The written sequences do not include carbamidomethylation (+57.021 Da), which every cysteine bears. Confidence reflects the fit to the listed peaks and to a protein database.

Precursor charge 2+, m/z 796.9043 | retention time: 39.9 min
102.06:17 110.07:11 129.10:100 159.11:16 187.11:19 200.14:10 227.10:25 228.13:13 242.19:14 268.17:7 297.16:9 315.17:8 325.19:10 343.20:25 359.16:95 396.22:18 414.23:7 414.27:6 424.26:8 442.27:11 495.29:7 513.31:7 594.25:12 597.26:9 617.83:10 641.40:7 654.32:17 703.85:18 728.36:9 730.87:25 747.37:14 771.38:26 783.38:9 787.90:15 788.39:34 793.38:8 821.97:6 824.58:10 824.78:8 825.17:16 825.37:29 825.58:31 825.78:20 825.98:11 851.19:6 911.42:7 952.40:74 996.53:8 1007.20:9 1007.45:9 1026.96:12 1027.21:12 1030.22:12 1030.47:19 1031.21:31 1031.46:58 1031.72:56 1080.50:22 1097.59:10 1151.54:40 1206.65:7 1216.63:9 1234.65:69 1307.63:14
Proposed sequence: VSVGVAKPEETHPEN (99%)
Modified residues: none | Molecular formula: C68H109N19O25 | Calculated monoisotopic mass: 1591.7842 Da | Stretches of unproven order: P8-E10, P13-E14
Fragment ions:
102.06 17 imm. E
110.07 11 imm. H
129.10 100 ?
159.11 16 a_2
187.11 19 b_2
200.14 10 int AK
227.10 25 int PE
228.13 13 int GVA
242.19 14 ?
268.17 7 b_3-18
297.16 9 ?
315.17 8 ?
325.19 10 b_4-18
343.20 25 b_4
359.16 95 y_3
396.22 18 ?
414.23 7 ?
414.27 6 a_5
424.26 8 b_5-18
442.27 11 b_5
495.29 7 b_6-18
513.31 7 b_6
594.25 12 int PEETH
597.26 9 y_5
617.83 10 b_12^2+
641.40 7 b_7
654.32 17 y_12^2+
703.85 18 y_13^2+
728.36 9 ?
730.87 25 b_14^2+
747.37 14 y_14^2+
771.38 26 ?
783.38 9 ?
787.90 15 prec-18^2+
788.39 34 prec-17^2+
793.38 8 ?
821.97 6 ?
824.58 10 ?
824.78 8 ?
825.17 16 ?
825.37 29 ?
825.58 31 ?
825.78 20 ?
825.98 11 ?
851.19 6 ?
911.42 7 ?
952.40 74 y_8
996.53 8 b_10
1007.20 9 ?
1007.45 9 ?
1026.96 12 ?
1027.21 12 ?
1030.22 12 ?
1030.47 19 ?
1031.21 31 ?
1031.46 58 ?
1031.72 56 ?
1080.50 22 y_9
1097.59 10 b_11
1151.54 40 y_10
1206.65 7 a_12
1216.63 9 b_12-18
1234.65 69 b_12
1307.63 14 y_12

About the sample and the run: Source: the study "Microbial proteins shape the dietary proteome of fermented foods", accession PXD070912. Sample details: material: tempeh; extract: SDS lysate, S-Trap tryptic peptides. The proteins had been digested by trypsin. Tandem mass spectra were obtained on Orbitrap Exploris 480 by means of HCD fragmentation.